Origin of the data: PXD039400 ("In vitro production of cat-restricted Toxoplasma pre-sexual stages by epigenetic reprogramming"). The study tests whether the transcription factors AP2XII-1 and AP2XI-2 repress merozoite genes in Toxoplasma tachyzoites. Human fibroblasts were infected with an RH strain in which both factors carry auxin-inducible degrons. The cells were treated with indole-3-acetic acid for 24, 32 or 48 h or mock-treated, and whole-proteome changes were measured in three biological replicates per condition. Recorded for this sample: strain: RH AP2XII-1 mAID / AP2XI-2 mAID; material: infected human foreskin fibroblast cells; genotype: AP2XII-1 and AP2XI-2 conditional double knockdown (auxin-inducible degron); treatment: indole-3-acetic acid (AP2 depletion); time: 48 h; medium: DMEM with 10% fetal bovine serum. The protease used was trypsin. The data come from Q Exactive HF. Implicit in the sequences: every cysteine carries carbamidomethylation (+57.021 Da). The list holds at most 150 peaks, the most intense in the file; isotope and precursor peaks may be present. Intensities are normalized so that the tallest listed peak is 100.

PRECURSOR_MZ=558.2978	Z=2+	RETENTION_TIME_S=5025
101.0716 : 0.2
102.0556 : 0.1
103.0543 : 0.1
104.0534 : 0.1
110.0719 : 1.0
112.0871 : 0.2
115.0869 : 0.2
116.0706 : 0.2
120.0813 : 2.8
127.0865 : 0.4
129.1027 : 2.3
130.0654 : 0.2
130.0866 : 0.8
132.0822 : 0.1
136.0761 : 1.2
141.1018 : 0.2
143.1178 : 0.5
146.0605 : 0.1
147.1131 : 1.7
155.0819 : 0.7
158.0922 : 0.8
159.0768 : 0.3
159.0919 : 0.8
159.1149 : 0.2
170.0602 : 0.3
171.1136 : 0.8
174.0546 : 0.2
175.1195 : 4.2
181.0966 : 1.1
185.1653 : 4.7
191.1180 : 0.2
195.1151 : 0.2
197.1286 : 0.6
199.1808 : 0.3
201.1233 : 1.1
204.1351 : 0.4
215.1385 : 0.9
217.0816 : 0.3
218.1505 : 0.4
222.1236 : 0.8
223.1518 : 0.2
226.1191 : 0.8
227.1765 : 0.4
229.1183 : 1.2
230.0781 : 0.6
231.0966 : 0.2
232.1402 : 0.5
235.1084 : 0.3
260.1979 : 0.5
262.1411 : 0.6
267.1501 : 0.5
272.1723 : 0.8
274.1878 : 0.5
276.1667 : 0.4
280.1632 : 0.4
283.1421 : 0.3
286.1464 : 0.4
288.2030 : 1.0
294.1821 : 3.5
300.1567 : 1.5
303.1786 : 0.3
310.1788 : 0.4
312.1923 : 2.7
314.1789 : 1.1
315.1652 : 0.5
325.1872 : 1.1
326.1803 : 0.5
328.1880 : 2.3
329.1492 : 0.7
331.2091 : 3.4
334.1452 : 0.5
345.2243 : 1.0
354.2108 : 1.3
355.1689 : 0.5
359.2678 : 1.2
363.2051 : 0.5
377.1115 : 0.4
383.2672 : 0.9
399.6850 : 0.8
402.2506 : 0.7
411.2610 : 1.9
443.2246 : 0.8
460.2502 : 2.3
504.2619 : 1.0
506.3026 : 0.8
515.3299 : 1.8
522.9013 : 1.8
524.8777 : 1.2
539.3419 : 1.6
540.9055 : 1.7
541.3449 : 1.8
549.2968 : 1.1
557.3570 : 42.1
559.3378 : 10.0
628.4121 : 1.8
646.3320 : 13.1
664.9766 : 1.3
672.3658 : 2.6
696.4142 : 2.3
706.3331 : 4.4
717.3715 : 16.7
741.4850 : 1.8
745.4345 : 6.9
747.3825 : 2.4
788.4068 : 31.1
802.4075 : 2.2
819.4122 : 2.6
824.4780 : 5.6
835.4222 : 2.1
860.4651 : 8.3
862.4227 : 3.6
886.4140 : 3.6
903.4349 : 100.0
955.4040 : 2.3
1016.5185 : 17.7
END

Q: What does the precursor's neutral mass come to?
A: It comes to 1114.581 Da, via (m/z − 1.00728) × 2.

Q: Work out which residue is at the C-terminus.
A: Arginine, symbol R.

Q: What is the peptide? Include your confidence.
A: VLDAAWEGVR - 0.99

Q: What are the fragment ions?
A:
y1 175.1195
y2 274.1878
y3 331.2091
y4 460.2502
y5 646.3320
y6 717.3715
y7 788.4068
y8 903.4349
y9 1016.5185
b3 328.1880
y1-NH3 158.0922
y4-NH3 443.2246
y8-NH3 886.4140
b3-H2O 310.1788
a2 185.1653
parent-H2O++ 549.2968
LD-CO internal 201.1233
LD internal 229.1183
LDA internal 300.1567
Imm-E 102.0556
Imm-R-NH3 112.0871
Imm-W 159.0919

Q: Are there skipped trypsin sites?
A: No, none.

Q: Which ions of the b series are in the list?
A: b3.

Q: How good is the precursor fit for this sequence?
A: From the calculated m/z, 558.2958, an error of +3.5 ppm follows.

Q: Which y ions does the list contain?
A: y1, y2, y3, y4, y5, y6, y7, y8 and y9.